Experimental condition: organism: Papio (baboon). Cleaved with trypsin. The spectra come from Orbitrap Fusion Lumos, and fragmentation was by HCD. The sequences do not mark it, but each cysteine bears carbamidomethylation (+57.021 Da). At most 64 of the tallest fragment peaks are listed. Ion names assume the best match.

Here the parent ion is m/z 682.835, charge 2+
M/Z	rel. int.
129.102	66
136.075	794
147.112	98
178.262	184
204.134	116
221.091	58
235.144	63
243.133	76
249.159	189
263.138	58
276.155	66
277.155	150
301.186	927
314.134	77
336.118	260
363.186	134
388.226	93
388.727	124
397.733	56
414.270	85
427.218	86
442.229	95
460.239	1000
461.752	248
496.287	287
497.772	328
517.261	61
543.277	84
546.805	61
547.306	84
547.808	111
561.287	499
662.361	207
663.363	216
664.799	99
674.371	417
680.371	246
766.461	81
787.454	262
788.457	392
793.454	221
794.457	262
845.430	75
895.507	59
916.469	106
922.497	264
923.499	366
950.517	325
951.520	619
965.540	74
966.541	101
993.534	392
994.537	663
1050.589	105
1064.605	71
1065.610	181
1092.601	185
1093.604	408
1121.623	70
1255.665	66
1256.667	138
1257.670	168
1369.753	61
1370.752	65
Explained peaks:
* 129.102 = y1-H2O+
* 136.075 = Imm-Y
* 147.112 = y1+
* 204.134 = y2+
* 221.091 = b2+
* 301.186 = y3+
* 336.118 = b3+
* 414.270 = y4+
* 845.430 = y7+
* 916.469 = y8+
ID: YGDLANWMIPGK - 99%
Modifications: none; Formula: C63H93N15O17S; Calculated monoisotopic mass: 1363.6595 Da; Intensity explained: 19%; Backbone bonds with an ion: 8 of 11; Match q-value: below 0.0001; Measured neutral mass: 1363.655 Da; Residues the ladder does not order: Y1-G2, N6-M8
Another precursor seems to contribute: REPLPSLEAVYLITPSEK (3+, m/z 681.38): y2+ 276.155, y3+ 363.186, y4+ 460.239, b4+ 496.287, y5+ 561.287, y6+ 674.371, b6+ 680.371, y7+ 787.454, b7+ 793.454, b8+ 922.497, y8+ 950.517, b9+ 993.534, b10+ 1092.601, b11+ 1255.665